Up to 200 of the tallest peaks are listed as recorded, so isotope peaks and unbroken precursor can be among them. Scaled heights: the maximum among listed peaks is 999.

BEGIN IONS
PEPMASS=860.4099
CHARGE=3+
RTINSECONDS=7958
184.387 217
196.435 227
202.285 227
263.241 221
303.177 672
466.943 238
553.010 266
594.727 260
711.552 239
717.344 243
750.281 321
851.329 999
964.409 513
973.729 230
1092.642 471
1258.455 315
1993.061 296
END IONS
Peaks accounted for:
- y2, 303.18
- y6, 750.28
- y7, 851.33
- y8, 964.41
Possible sequences:
1) LVSASTDNIVSQWDVLTGDC(cam)DQR [tentative]
Measured neutral mass: 2578.208 Da

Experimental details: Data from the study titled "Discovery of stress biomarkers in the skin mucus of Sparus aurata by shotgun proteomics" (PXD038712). The biological source of the sample is Sparus aurata. Sample conditions: material: skin mucus; treatment: hypoxia. For digestion, trypsin was used. Acquired on Q Exactive.